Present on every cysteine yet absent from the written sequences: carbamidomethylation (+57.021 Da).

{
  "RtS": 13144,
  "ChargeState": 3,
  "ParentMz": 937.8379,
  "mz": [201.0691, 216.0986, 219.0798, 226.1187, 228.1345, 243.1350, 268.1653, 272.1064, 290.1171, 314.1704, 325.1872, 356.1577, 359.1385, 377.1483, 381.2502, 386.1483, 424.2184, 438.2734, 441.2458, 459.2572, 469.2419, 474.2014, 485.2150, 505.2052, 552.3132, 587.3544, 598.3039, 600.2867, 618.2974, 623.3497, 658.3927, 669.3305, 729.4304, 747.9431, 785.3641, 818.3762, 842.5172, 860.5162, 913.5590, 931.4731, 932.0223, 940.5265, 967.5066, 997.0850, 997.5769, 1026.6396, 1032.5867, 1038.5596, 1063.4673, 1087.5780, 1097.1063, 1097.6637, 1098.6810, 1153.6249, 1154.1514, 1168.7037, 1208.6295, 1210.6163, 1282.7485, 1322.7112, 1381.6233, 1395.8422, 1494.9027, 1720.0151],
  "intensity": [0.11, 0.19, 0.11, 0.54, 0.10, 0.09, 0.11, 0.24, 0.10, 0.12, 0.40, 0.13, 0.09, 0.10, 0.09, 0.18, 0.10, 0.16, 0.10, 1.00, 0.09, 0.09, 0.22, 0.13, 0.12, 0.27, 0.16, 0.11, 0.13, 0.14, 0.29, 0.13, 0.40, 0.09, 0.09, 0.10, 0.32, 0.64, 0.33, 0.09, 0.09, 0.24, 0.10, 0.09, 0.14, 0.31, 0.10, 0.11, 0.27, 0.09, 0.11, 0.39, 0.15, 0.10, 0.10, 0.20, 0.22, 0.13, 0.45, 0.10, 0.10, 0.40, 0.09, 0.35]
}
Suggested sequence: MSASQLEALCPQVINAALALAAKPQSK with an M+1 precursor (confidence 0.90)
Modifications: only the fixed ones
Matched intensity: 80%
Protein: Catenin alpha-1 (CTNNA1, P35221)
Residues: 452-478
Species: Homo sapiens
Observed mass: 2810.492 Da (M+1 peak)
Order not shown by the fragments: M1-S2, P11-Q12, P24-K27
Assigned peaks: [(201.0691, "b2-H2O"), (216.0986, "int SQ"), (219.0798, "b2"), (226.1187, "int PQ"), (228.1345, "int QV"), (243.1350, "int LE"), (272.1064, "b3-H2O"), (290.1171, "b3"), (314.1704, "int LEA"), (325.1872, "int PQV"), (359.1385, "b4-H2O"), (377.1483, "b4"), (386.1483, "int CPQ"), (438.2734, "int PQVI"), (441.2458, "y4-H2O"), (459.2572, "y4"), (474.2014, "int EALC"), (485.2150, "int CPQV"), (505.2052, "b5"), (552.3132, "int PQVIN"), (587.3544, "y5"), (600.2867, "b6-H2O"), (618.2974, "b6"), (623.3497, "int PQVINA"), (658.3927, "y6"), (729.4304, "y7"), (747.9431, "y15++"), (818.3762, "b8"), (842.5172, "y8"), (860.5162, "y17++"), (913.5590, "y9"), (931.4731, "b9"), (932.0223, "y18-NH3++"), (940.5265, "y18++"), (997.0850, "y19++"), (1026.6396, "y10"), (1032.5867, "y20++"), (1097.1063, "y21++"), (1097.6637, "y11"), (1168.7037, "y12"), (1282.7485, "y13"), (1395.8422, "y14"), (1494.9027, "y15"), (1720.0151, "y17")]

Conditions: Species sampled: Homo sapiens. The sample: material: colon mucosa biopsy; clinical group: rheumatoid arthritis, gastrointestinal healthy; method: label-free LC-MS/MS, Q Exactive Plus, positive DDA. Protease used: trypsin. Fragmentation used: HCD.